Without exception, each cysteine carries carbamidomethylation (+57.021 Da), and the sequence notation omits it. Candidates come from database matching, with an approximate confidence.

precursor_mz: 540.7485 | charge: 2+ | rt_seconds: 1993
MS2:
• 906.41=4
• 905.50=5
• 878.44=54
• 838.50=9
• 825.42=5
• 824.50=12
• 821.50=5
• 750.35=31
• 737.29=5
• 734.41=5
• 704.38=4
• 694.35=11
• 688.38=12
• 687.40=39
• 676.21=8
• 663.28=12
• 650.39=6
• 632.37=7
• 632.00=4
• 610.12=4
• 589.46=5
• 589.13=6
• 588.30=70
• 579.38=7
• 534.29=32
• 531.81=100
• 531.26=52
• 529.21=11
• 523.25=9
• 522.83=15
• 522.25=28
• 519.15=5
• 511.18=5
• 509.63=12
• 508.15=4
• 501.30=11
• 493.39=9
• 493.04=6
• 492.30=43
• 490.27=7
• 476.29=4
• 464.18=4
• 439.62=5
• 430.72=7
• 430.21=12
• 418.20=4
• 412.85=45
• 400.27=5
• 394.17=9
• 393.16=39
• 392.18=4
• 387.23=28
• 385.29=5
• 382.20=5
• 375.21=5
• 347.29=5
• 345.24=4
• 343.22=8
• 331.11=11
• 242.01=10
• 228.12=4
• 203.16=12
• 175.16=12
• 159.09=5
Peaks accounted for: 387.23 y_3 +PDR | 534.29 y_4 +F | 663.28 y_5 +E | 750.35 y_6 +S | 821.50 y_7 +A | 878.44 y_8 +G | 490.27 y_9++ +T | 203.16 b_2 +TT | 331.11 b_4 +GA | 418.20 b_5 +S | 694.35 b_7 +EF | 906.41 b_9 +PD | 242.01 b_3-H2O | 400.27 b_5-H2O | 529.21 b_6-H2O | 175.16 y_1 or a_2 | 531.81 precursor-H2O++
Top hit: TTGASEFPDR
Confidence: 0.99
Chemical formula: C45H69N13O18
Precursor error: -5.5 ppm
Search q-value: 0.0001
Taxon: Prymnesium parvum
Residues the ladder does not order: P8-D9

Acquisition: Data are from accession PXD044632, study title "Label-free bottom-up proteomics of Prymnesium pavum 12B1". Source organism: Prymnesium parvum. Sample details: strain: 12B1; material: lyophilized cell pellet; extract: tryptic peptides (urea/SDS lysate). Protease for the digest: trypsin. These are CID spectra acquired on Orbitrap Fusion. Low-resolution MS/MS; allow 0.5 m/z on fragment masses.